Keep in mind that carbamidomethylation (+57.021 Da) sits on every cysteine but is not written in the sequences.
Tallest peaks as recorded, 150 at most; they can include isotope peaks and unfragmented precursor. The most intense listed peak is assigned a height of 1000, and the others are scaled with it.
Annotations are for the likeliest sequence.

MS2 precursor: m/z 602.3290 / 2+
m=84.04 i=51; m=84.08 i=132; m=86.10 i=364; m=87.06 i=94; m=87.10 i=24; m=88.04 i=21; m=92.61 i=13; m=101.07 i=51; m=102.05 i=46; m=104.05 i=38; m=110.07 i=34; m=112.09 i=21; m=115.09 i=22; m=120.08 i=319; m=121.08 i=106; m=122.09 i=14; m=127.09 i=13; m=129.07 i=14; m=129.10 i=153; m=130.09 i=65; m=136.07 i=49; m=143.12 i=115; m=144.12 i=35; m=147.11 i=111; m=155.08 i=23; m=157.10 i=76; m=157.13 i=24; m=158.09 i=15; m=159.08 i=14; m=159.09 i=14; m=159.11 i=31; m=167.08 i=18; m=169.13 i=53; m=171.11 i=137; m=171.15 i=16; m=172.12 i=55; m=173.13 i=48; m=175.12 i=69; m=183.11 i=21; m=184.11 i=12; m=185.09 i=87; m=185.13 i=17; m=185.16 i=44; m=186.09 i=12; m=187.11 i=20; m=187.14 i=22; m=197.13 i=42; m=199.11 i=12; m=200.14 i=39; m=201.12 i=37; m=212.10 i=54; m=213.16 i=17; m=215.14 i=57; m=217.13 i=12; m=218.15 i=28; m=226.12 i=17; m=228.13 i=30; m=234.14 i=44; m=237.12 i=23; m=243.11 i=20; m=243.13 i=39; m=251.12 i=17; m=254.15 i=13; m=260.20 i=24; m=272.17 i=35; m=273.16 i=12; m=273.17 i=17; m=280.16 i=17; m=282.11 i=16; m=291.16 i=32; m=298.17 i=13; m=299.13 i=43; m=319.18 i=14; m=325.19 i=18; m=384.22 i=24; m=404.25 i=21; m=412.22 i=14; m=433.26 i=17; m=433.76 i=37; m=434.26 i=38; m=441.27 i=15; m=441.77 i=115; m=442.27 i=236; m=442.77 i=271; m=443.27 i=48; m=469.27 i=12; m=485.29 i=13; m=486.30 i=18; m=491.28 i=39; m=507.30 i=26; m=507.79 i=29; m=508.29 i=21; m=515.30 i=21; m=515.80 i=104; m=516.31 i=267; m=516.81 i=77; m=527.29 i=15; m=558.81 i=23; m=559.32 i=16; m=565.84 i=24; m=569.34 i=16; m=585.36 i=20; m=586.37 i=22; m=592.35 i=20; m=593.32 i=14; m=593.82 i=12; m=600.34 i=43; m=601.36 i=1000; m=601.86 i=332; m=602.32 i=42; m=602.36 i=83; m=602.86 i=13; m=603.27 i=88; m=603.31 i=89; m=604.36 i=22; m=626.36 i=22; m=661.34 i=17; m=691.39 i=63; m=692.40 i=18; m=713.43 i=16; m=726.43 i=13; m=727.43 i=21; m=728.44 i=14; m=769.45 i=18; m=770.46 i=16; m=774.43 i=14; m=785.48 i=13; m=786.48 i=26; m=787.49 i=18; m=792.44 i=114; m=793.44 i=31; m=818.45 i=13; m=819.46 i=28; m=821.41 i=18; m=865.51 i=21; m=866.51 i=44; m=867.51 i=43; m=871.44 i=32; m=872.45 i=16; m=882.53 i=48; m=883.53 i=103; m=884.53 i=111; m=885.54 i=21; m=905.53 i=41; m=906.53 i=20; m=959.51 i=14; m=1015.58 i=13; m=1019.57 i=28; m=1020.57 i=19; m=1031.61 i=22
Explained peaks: 147.11 is y(1) | 234.14 is y(2) | 291.16 is y(3) | 404.25 is y(4) | 491.28 is y(5) | 604.36 is y(6) | 691.39 is y(7) | 792.44 is y(8) | 905.53 is y(9) | 1019.57 is y(10) | 558.81 is y(11) 2+ | 185.09 is b(2) | 299.13 is b(3) | 412.22 is b(4) | 129.10 is y(1)-H2O | 130.09 is y(1)-NH3 | 273.16 is y(3)-H2O | 774.43 is y(8)-H2O | 167.08 is b(2)-H2O | 282.11 is b(3)-NH3 | 157.10 is a(2) | 384.22 is a(4) | 593.32 is prec-H2O 2+ | 325.19 is internal PNL | 84.08 is immonium K-NH3 | 86.10 is immonium L/I | 87.06 is immonium N | 87.10 is immonium L/I 13C | 559.32 is y(11) 2+ 13C | 593.82 is prec-H2O 2+ 13C | 692.40 is y(7) 13C | 793.44 is y(8) 13C | 906.53 is y(9) 13C | 1020.57 is y(10) 13C
Top hit: SPNLTSISLGSK [highly likely, 90%]
PTMs: none
Chemical formula: C51H90N14O19
Monoisotopic mass: 1202.6507 Da
Mass error: -6.0 ppm
Bond coverage: 11 of 11
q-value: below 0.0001
Protein's organism: Sparus aurata
Observed mass: 1202.643 Da

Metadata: The sample was sourced from Sparus aurata. For digestion, trypsin was used. The spectra were recorded on Q Exactive.